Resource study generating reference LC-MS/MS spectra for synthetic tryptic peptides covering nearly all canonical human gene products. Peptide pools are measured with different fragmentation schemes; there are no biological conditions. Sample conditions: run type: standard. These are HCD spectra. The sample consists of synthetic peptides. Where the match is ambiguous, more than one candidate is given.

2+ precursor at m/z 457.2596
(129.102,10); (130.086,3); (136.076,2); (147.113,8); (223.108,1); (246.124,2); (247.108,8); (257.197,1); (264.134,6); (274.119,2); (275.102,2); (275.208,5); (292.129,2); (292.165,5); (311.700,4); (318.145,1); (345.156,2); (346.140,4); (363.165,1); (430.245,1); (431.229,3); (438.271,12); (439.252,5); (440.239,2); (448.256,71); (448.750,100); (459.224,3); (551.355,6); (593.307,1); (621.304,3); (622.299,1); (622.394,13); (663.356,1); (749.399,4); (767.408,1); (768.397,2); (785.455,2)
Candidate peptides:
1. QYALYKK	very strong
PTMs: none
Molecular formula: C44H68N10O11
Backbone bonds with an ion: 6 of 6
Order not shown by the fragments: none
Explained peaks: 129.102 y1-H2O, 130.086 y1-NH3, 136.076 Imm-Y, 147.113 y1, 257.197 y2-H2O, 264.134 a2, 274.119 b2-H2O, 275.102 b2-NH3, 275.208 y2, 292.129 b2, 292.165 internal-YK, 311.700 y5++, 345.156 b3-H2O, 346.140 b3-NH3, 363.165 b3, 438.271 y3, 448.256 parent-H2O++, 448.750 parent-NH3++, 459.224 b4-NH3, 551.355 y4, 621.304 b5-H2O, 622.394 y5, 749.399 b6-H2O, 767.408 b6, 785.455 y6